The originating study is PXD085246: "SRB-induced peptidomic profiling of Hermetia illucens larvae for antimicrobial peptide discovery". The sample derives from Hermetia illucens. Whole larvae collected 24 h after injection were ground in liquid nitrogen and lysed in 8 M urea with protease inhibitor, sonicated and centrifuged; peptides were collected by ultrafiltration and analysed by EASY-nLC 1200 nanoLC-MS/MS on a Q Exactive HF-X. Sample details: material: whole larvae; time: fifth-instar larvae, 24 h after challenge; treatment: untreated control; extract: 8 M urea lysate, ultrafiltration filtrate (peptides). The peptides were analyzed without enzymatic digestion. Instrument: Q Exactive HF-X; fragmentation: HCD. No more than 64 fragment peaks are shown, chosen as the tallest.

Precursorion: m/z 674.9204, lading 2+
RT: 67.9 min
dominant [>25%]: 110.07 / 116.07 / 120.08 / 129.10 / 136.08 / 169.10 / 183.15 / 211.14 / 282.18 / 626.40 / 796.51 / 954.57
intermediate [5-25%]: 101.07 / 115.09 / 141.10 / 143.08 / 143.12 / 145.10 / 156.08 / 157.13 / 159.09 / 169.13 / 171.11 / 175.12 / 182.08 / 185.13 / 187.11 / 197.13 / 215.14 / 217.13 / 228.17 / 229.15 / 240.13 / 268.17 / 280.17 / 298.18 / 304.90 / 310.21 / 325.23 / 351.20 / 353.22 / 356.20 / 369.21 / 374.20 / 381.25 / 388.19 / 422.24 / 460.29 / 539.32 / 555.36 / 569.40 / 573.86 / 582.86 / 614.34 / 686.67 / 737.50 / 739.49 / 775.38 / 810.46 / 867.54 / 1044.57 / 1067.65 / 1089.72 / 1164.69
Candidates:
#1 LAPLSAGIAPIGLR (0.99)
Modified residues: none; Elemental formula: C62H109N17O16; Calculated mass: 1347.8238 Da; Explained intensity: 34%; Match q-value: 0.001; From protein: Uncharacterized protein (HERILL_LOCUS4003, A0A7R8UHC0); Taxon: Hermetia illucens
Marked peaks:
175.12 → y1
555.36 → y5
626.40 → y6
739.49 → y7
796.51 → y8
867.54 → y9
954.57 → y10
1067.65 → y11
582.86 → y12^2
185.13 → b2
282.18 → b3
573.86 → y12-18^2
157.13 → a2
268.17 → internal PIG
280.17 → internal PLS-18
298.18 → internal PLS
369.21 → internal APLS
381.25 → internal PIGL
539.32 → internal PLSAGI